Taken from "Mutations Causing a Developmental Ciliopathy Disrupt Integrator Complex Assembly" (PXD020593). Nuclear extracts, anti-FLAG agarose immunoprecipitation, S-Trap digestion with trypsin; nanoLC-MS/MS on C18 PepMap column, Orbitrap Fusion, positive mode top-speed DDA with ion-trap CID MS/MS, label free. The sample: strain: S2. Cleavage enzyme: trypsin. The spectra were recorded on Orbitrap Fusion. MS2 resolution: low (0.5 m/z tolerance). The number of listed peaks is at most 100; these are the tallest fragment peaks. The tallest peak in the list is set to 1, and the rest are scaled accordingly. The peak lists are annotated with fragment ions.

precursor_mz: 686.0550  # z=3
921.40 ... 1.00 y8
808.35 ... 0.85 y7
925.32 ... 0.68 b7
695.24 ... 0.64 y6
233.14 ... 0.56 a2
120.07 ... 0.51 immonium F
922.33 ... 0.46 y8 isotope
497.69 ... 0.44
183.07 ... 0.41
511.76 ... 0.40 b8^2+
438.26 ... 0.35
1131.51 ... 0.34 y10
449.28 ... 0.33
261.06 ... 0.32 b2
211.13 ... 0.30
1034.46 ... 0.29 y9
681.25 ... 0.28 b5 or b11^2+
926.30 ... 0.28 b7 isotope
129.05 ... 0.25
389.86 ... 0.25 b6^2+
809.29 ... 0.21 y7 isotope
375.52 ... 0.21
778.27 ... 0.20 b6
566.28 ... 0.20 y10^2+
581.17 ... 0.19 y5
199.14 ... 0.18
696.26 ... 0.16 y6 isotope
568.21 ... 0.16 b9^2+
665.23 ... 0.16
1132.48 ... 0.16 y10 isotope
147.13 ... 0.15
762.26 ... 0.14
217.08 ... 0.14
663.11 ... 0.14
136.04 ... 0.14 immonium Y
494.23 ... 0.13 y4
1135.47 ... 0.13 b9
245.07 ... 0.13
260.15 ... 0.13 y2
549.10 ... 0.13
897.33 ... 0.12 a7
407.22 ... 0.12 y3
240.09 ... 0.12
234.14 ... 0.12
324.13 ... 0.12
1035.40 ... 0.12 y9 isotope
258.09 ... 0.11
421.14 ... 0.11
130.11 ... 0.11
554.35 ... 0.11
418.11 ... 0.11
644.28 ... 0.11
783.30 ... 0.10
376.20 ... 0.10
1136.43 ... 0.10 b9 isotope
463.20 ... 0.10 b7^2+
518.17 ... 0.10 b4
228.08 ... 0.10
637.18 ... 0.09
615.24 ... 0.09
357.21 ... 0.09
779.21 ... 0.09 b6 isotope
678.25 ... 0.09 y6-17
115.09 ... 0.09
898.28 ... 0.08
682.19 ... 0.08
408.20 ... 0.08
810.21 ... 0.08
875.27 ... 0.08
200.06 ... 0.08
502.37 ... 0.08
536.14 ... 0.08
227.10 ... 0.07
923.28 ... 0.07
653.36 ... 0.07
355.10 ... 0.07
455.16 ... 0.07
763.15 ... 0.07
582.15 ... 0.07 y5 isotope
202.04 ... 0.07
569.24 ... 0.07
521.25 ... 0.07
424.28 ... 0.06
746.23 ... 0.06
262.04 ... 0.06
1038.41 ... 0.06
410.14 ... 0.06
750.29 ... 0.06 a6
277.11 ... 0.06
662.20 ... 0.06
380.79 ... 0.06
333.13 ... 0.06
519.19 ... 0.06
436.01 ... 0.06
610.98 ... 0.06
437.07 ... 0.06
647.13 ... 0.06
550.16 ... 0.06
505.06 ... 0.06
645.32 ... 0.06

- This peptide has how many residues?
  Peptide length = 17 residues.

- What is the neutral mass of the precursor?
  2055.143 Da; that is (m/z − 1.00728) times 3.

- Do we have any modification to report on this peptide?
  No, nothing to report.

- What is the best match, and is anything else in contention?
  LFEKYPFPILINSSFIK
Estimated probability: 99%

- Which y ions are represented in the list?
  y2, y3, y4, y5, y6, y7, y8, y9 and y10.

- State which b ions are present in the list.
  b2, b4, b6, b7, b8 and b9.